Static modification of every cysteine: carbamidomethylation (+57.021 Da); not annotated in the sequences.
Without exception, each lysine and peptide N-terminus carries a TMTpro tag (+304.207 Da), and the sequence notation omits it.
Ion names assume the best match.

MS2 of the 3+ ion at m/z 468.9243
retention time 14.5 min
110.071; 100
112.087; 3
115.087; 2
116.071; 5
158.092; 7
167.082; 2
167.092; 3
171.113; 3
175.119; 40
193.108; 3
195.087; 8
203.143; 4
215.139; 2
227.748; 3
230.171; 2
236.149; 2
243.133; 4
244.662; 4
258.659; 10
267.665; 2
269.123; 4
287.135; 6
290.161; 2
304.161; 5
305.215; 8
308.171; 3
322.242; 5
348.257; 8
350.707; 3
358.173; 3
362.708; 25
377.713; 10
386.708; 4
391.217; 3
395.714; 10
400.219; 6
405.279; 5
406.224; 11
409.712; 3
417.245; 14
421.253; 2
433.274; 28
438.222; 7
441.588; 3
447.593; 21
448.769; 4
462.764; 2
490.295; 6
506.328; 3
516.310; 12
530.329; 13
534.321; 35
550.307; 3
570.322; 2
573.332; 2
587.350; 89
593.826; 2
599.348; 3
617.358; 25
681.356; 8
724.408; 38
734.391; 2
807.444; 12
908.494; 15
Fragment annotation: y(1) 175.119, y(2) 304.161, y(3) 417.245, y(4) 530.329, y(5) 587.350, y(6) 724.408, y(6)^2 362.708, b(1) 433.274, b(2) 534.321, b(3) 681.356, b(4)^2 409.712, b(5)^2 438.222, y(1)-NH3 158.092, y(2)-NH3 287.135, y(3)-NH3 400.219, y(5)-NH3 570.322, y(7)-CH4SO 807.444, y(8)-CH4SO 908.494, b(2)-H2O 516.310, b(3)-CH4SO 617.358, a(1) 405.279, a(2) 506.328, p-CH4SO^3 447.593, int(HG-CO) 167.092, int(GI) 171.113, int(HG) 195.087, int(LE-CO) 215.139, int(LE) 243.133, int(HGI) 308.171, int(HGIL) 421.253, immonium H 110.071, immonium R-NH3 112.087, whole tag 305.215
Likeliest peptide: QTM[Oxidation]HGILER (0.99)
Mods: oxidation on M3
Calculated monoisotopic mass: 1403.7516 Da
Mass error: -0.4 ppm
Share of listed intensity explained: 81%
Bond coverage: 8 of 8
Measured neutral mass: 1403.751 Da
Residues whose order the peaks leave open: none

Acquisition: Sampled organism(s): Homo sapiens. The sample: material: cells. The enzyme used for digestion was trypsin. Ions fragmented via HCD.